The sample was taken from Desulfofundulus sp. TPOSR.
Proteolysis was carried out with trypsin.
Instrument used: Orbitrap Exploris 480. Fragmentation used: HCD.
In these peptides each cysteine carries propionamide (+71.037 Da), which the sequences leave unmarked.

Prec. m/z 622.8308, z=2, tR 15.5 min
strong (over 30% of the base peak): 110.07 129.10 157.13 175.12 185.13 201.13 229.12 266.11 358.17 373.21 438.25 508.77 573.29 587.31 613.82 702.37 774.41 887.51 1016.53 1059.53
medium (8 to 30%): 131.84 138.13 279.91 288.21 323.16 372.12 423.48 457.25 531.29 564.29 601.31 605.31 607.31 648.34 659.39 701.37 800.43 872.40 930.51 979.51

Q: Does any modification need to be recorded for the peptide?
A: No, none to report.

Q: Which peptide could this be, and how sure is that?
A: VEELDKNELR
ID confidence: 99%
Alternatives: n/a

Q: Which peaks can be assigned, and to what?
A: 613.82 parent-H2O 2+ | 201.13 a2 | 1016.53 y8 | 887.51 y7 | 175.12 y1 | 573.29 y9 2+ | 358.17 b3 | 229.12 b2 | 774.41 y6 | 508.77 y8 2+ | 531.29 y4 | 288.21 y2 | 564.29 y9-H2O 2+ | 659.39 y5

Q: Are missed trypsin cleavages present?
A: The number of missed sites is 1: after K6.

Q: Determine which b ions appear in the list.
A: b2 and b3.

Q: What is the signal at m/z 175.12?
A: The peak at m/z 175.12 comes from y1, that is, the last residue (R), charge 1+.

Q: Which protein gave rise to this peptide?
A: Aldehyde ferredoxin oxidoreductase (GFC01_10200, A0A6N7IT39, Desulfofundulus thermobenzoicus), residues 21 to 30 (other genes whose proteins hold it: 1).